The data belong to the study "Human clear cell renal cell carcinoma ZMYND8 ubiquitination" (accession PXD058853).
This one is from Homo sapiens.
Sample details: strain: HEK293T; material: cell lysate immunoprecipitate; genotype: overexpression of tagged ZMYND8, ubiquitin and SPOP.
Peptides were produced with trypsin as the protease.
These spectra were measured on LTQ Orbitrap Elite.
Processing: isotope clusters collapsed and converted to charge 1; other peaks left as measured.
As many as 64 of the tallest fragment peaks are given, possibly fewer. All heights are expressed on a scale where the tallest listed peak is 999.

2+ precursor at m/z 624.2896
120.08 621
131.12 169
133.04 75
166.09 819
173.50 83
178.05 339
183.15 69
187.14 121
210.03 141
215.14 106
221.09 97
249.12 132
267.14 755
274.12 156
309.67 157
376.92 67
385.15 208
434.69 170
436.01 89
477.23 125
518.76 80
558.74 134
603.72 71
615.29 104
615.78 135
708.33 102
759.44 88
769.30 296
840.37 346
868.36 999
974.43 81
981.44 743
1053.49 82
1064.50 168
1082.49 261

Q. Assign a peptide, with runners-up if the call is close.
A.
1. LC[Carbamidomethyl]NDHEVLTF	99%

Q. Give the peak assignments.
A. y1 = 166.09 | y2 = 267.14 | b2 = 274.12 | b6 = 769.30 | b6++ = 385.15 | b7 = 868.36 | b7++ = 434.69 | b8 = 981.44 | b9 = 1082.49 | y2-H2O = 249.12 | y9-H2O++ = 558.74 | precursor-NH3++ = 615.78 | LT-CO internal = 187.14 | LT internal = 215.14 | imm(F) = 120.08 | imm(C(cam)) = 133.04

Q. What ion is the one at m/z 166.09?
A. The signal at m/z 166.09 is annotated y1: the last residue (F), charge 1+.

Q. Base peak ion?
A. The peak at m/z 868.36 is the ion b7, which here means the first 7 residues (LCNDHEV), charge 1+.

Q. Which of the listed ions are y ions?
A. y1 and y2.